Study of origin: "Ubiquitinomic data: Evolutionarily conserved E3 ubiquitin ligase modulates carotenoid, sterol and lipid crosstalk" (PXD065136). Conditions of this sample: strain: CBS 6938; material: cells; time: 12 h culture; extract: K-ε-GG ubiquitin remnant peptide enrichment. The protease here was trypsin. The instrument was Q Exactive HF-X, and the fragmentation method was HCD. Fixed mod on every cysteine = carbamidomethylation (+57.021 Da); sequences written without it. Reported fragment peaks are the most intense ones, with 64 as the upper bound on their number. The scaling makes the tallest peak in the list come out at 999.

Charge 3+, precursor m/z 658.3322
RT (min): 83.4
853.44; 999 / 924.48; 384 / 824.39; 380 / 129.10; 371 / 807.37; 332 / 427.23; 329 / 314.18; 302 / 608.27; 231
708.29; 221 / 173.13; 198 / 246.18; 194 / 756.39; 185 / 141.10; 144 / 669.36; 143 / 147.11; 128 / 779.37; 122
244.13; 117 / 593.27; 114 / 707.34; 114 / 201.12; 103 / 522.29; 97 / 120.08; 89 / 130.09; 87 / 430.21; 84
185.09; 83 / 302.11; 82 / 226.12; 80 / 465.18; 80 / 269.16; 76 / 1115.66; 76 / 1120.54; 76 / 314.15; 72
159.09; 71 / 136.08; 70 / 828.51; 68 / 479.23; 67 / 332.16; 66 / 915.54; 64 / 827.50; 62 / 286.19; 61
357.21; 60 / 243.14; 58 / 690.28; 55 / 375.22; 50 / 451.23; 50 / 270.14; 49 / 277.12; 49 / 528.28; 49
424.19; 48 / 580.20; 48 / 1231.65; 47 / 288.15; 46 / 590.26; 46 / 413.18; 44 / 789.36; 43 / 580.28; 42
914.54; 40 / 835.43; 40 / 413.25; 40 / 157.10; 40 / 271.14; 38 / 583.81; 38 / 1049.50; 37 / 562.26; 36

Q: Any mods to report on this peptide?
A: Affirmative: a diglycine remnant of ubiquitin on K7.

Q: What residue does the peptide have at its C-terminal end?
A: Lysine, symbol K.

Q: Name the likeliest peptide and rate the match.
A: KDWYDVK[+114.0429]APSFFEVK
Match probability: 99%

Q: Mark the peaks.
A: Imm-F = 120.08, y1-H2O+ = 129.10, y1-NH3+ = 130.09, Imm-Y = 136.08, y1+ = 147.11, internal PS-CO = 157.10, Imm-W = 159.09, internal PS = 185.09, b2-H2O+ = 226.12, b2+ = 244.13, y2+ = 246.18, internal FE = 277.12, internal K[+114.0429]A-CO = 286.19, internal DW = 302.11, internal PSF-H2O = 314.15, internal K[+114.0429]A = 314.18, internal PSF = 332.16, y3-H2O+ = 357.21, y3+ = 375.22, b3-NH3+ = 413.18, internal VK[+114.0429]A = 413.25, internal FFE = 424.19, y7++ = 427.23, b3+ = 430.21, internal DWY = 465.18, internal PSFF = 479.23, y4+ = 522.29, internal DVK[+114.0429]A = 528.28, internal DWYD = 580.20, y9++ = 583.81, b4+ = 593.27, internal PSFFE = 608.27, y5+ = 669.36, b5-H2O+ = 690.28, internal PSFFEV = 707.34, b5+ = 708.29, y6+ = 756.39, a6+ = 779.37, b6-H2O+ = 789.36, b6+ = 807.37, y7-H2O+ = 835.43, y7+ = 853.44, y8+ = 924.48, b7+ = 1049.50, b8+ = 1120.54

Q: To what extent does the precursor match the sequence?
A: Error in ppm: +0.9 (calculated m/z 658.3316).

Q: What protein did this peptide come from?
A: Small ribosomal subunit protein eS1 (RPS1, A0A0F7SNW6), residues 27 to 41.

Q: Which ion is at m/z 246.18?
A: m/z 246.18 is identified as y2+, representing the last 2 residues (VK), charge 1+.